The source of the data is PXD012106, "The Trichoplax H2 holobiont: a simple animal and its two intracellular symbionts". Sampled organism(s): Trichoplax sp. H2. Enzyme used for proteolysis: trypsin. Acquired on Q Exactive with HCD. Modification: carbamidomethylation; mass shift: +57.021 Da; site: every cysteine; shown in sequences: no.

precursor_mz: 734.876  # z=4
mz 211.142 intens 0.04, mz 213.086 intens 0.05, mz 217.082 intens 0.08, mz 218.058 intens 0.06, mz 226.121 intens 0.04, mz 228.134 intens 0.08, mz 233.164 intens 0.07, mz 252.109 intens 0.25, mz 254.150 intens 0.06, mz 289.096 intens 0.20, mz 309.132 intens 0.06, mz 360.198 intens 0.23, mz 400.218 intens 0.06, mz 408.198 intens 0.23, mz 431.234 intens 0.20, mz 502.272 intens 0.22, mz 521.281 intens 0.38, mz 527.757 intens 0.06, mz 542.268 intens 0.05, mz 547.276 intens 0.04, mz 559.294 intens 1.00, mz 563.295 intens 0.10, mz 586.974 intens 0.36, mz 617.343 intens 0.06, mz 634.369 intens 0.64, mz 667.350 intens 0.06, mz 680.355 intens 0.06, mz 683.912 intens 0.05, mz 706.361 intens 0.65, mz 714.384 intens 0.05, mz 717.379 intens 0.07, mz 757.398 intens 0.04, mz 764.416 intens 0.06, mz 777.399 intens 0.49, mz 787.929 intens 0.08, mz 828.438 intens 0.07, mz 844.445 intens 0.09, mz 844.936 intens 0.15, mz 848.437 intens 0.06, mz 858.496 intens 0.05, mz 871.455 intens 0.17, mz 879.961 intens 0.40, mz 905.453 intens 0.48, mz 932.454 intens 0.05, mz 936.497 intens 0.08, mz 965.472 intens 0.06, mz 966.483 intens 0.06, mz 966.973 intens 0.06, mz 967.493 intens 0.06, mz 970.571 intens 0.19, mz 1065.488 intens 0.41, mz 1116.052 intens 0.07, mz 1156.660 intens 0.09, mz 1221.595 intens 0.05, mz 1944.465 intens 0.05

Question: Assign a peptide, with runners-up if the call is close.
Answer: NHGVILPDANKEATLNALCGAAFGAAGQR, almost certain

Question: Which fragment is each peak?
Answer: 360.198 (y(3)) | 431.234 (y(4)) | 502.272 (y(5)) | 559.294 (y(6)) | 706.361 (y(7)) | 777.399 (y(8)) | 848.437 (y(9)) | 905.453 (y(10)) | 1065.488 (y(11)) | 252.109 (b(2)) | 309.132 (b(3)) | 408.198 (b(4)) | 521.281 (b(5)) | 634.369 (b(6)) | 680.355 (b(13)^2+) | 844.445 (b(16)^2+) | 563.295 (b(16)^3+) | 879.961 (b(17)^2+) | 586.974 (b(17)^3+) | 936.497 (b(18)^2+) | 1116.052 (b(22)^2+) | 542.268 (y(6)-NH3) | 617.343 (b(6)-NH3) | 714.384 (b(7)-NH3) | 828.438 (b(8)-H2O) | 871.455 (b(17)-NH3^2+) | 211.142 (internal LP) | 213.086 (internal PD) | 218.058 (internal CG) | 228.134 (internal LN) | 289.096 (internal CGA) | 400.218 (internal ATLN)

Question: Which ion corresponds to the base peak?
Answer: The peak at m/z 559.294 is assigned to y(6), which represents the last 6 residues (GAAGQR), charge 1+.

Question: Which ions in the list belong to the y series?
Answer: y3, y4, y5, y6, y7, y8, y9, y10 and y11.

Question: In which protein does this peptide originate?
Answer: methylmalonate-semialdehyde dehydrogenase (CoA acylating) (TRIADDRAFT_36962, B3RL88, Trichoplax adhaerens), residues 261 to 289.

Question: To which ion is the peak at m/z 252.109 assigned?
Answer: Peak at m/z 252.109, assigned b(2): the first 2 residues (NH), charge 1+.